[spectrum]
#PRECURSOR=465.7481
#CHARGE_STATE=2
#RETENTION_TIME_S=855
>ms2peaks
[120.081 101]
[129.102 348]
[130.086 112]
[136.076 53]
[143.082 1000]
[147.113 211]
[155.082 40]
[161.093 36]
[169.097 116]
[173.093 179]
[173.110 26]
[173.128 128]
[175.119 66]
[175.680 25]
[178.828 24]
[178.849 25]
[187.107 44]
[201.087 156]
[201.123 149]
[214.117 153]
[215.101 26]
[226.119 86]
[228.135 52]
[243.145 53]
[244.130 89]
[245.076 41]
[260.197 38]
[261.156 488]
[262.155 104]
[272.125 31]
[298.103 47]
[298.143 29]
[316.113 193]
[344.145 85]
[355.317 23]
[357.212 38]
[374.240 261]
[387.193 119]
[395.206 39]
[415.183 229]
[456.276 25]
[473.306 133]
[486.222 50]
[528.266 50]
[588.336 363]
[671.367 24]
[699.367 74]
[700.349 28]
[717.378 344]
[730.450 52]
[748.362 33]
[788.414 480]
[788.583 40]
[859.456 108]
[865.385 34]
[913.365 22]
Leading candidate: AAAEDVINK
Assignment confidence: 99%
Other candidates: n/a
Mods: none
Molecular formula: C39H67N11O15
Cleavages seen: 8 of 8
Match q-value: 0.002
Observed mass: 929.482 Da
Order not shown by the fragments: none
Peak labels: 129.102 y1-H2O | 130.086 y1-NH3 | 143.082 b2 | 147.113 y1 | 173.093 internal-AE-CO | 187.107 internal-DV-CO | 201.087 internal-AE | 214.117 b3 | 215.101 internal-DV | 228.135 internal-IN | 243.145 y2-H2O | 244.130 y2-NH3 | 245.076 internal-ED | 261.156 y2 | 272.125 internal-AAE | 298.103 internal-AED-H2O | 316.113 internal-AED | 344.145 internal-EDV | 357.212 y3-NH3 | 374.240 y3 | 415.183 internal-AEDV | 473.306 y4 | 588.336 y5 | 699.367 y6-H2O | 700.349 y6-NH3 | 717.378 y6 | 788.414 y7 | 859.456 y8

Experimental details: The enzyme used for digestion was trypsin. Instrument: Q Exactive HF.